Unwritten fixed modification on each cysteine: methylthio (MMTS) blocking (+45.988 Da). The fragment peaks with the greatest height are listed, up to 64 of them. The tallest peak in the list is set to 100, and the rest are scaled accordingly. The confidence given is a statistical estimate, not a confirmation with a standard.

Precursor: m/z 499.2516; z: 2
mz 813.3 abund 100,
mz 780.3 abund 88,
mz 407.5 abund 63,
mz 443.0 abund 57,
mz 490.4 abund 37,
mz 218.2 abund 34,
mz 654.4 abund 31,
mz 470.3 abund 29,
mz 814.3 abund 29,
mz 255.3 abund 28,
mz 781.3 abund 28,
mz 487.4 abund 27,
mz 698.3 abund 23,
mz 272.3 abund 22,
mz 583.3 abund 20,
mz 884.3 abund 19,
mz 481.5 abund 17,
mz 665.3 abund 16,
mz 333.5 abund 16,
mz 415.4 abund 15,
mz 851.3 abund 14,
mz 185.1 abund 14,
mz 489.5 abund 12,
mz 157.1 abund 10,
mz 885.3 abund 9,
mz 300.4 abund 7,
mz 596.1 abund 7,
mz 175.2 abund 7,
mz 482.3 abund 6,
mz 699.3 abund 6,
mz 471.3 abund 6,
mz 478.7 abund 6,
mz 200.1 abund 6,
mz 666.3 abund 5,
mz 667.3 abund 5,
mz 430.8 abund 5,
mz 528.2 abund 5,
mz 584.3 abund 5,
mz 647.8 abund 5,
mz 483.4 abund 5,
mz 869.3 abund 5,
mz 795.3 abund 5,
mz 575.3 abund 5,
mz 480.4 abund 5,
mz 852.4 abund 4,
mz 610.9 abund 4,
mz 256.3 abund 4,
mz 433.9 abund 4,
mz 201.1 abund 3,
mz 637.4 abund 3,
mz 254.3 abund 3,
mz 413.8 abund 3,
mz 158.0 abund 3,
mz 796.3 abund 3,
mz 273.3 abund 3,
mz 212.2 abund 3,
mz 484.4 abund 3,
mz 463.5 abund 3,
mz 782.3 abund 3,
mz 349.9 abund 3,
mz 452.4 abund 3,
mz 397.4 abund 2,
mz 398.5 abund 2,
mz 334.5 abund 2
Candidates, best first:
- LADDLHDAK: very high
Precursor mass error: +1.0 ppm
Intensity explained: 69%
Bonds covered: 8 of 8
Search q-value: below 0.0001
Protein: Uncharacterized protein (BEMITA_LOCUS10626, A0A9P0AJV3)
Protein positions: 89-97
Order not shown by the fragments: none
Fragment assignments: a2 (157.1); b2 (185.1); y2-H2O (200.1); y2 (218.2); y7 2+ (407.5); y8 2+ (443.0); y4 (470.3); y4 isotope (471.3); prec-H2O 2+ (490.4); b5 (528.2); y5 (583.3); y5 isotope (584.3); b6 (665.3); b6 isotope (666.3); y6 (698.3); y6 isotope (699.3); b7 (780.3); b7 isotope (781.3); y7-H2O (795.3); y7 (813.3); y7 isotope (814.3); b8 (851.3); b8 isotope (852.4); y8 (884.3); y8 isotope (885.3)

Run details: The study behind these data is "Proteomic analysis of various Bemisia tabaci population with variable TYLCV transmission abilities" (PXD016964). Organism of origin: Bemisia tabaci. The sample: material: whole adult insects; medium: cotton seedlings. The sample was digested using trypsin. Data were collected on LTQ Orbitrap Velos. Fragment tolerance: 0.5 m/z.